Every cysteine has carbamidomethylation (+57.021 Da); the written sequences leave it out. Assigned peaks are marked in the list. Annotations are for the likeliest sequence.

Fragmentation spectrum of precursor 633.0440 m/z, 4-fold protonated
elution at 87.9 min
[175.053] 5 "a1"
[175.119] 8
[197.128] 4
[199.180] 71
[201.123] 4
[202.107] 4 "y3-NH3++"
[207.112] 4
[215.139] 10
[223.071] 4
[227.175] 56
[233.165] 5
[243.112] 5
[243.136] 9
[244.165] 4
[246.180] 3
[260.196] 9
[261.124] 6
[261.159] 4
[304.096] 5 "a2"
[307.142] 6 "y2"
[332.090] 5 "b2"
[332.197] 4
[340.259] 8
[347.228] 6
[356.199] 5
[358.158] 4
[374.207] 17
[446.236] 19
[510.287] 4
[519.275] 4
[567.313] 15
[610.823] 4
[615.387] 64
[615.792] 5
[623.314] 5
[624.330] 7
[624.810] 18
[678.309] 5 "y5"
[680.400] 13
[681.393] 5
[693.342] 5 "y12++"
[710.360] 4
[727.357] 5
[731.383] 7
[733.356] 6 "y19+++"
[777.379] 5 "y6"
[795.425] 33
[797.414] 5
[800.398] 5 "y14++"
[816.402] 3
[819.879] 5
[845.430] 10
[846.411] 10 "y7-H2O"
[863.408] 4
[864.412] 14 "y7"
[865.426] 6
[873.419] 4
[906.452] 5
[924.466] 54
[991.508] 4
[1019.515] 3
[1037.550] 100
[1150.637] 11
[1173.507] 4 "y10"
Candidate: [+42.0106]-CEAFGWHTIIVDGHSVEELCK
Probability correct: 0.35
Competing matches: none of these - 0.65
Neutral mass: 2528.147 Da

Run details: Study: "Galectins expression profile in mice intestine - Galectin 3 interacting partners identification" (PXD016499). The sample comes from Mus musculus. The sample: strain: C57BL/6; material: jejunum enterocytes. Proteolysis was carried out with trypsin. Which fragmentation method? HCD.